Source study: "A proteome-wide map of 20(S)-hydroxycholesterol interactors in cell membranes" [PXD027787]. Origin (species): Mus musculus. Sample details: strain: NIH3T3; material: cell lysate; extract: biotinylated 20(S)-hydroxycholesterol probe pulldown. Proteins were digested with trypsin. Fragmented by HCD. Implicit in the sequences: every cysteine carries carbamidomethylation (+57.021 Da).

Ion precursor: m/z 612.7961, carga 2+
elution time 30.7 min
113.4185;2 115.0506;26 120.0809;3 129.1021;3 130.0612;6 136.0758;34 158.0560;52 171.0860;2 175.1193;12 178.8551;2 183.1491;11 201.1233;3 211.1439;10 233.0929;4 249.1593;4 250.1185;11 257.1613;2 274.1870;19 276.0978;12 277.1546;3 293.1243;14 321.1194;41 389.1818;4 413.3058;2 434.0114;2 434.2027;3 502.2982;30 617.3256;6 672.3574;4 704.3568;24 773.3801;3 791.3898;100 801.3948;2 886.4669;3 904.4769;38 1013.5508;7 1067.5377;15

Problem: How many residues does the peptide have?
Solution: A total of 10 residues.

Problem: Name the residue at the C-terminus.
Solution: R = arginine.

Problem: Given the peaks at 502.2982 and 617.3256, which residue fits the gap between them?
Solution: Gap: 115.0274 | Match: aspartate (D) | Residue mass: 115.0269

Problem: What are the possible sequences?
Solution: [Carbamyl]-NYLSSDVEVR, probability 90%

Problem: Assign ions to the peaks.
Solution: {"130.06": "a1", "136.08": "imm Y", "158.06": "b1", "175.12": "y1", "201.12": "int. LS", "249.16": "int. YL-CO", "257.16": "y2-NH3", "274.19": "y2", "277.15": "int. YL", "293.12": "a2", "321.12": "b2", "434.20": "b3", "502.30": "y4", "617.33": "y5", "704.36": "y6", "773.38": "y7-H2O", "791.39": "y7", "886.47": "y8-H2O", "904.48": "y8", "1067.54": "y9"}

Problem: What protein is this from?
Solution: Glycerol-3-phosphate dehydrogenase, mitochondrial (Gpd2, Q64521), residues 381 to 390.

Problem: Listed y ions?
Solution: y1, y2, y4, y5, y6, y7, y8 and y9.

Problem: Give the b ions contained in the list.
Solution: b1, b2 and b3.